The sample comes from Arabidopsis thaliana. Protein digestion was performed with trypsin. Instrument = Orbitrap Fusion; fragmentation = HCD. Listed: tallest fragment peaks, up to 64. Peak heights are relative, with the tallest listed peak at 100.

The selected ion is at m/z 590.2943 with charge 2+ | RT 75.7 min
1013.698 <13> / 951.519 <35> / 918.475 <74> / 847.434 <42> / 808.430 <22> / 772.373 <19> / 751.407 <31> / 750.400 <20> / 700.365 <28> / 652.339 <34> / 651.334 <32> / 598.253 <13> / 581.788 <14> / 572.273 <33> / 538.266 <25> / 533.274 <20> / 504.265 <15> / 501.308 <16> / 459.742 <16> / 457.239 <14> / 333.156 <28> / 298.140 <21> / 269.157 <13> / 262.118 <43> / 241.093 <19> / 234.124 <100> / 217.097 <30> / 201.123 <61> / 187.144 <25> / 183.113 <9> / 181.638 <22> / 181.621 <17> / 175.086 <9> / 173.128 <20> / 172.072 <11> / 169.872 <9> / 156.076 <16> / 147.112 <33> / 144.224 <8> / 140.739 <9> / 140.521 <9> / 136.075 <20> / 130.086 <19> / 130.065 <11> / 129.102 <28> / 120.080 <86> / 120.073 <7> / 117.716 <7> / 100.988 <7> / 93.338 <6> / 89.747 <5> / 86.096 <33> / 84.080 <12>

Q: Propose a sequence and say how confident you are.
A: NFAFKDYFK - confident, 99%

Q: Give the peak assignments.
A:
- immonium K-NH3, 84.080
- immonium F, 120.080
- y1-H2O, 129.102
- y1-NH3, 130.086
- immonium Y, 136.075
- y1, 147.112
- a2, 234.124
- b2, 262.118
- b3, 333.156
- y3, 457.239
- y7 2+, 459.742
- y8 2+, 533.274
- y4, 572.273
- p-NH3 2+, 581.788
- y5, 700.365
- y6, 847.434
- y7, 918.475